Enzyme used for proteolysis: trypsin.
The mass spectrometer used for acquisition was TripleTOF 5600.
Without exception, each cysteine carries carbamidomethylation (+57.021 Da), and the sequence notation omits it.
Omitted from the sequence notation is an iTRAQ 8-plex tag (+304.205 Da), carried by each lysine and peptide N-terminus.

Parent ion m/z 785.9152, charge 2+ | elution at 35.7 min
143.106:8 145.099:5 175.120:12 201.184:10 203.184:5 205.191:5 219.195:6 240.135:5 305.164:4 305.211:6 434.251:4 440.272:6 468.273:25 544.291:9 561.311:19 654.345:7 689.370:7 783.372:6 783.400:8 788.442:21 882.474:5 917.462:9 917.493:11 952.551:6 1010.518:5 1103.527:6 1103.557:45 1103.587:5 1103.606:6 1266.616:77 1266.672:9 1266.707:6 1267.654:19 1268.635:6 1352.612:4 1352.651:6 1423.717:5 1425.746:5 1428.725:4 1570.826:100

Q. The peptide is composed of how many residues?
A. Number of residues: 10.

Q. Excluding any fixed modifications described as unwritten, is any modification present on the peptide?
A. Negative.

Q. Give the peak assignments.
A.
* 175.12 = y1
* 240.14 = internal PAA
* 305.16 = y2-NH3
* 305.21 = intact tag
* 468.27 = b1
* 544.29 = y5-NH3
* 561.31 = y5
* 654.35 = b2
* 689.37 = y6
* 783.40 = b3
* 788.44 = y7
* 882.47 = b4
* 917.49 = y8
* 1010.52 = b5
* 1103.56 = y9
* 1570.83 = precursor

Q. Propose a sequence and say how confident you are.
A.
1) YWEVQPAAFR - secure, 99%

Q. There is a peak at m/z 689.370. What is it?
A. The peak at m/z 689.370 belongs to y6, i.e. the last 6 residues (QPAAFR), charge 1+.

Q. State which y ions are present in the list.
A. y1, y5, y6, y7, y8 and y9.

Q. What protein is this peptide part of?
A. Asporin (ASPN, A0ABI7X2L0), residues 348 to 357.

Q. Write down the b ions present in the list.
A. b1, b2, b3, b4 and b5.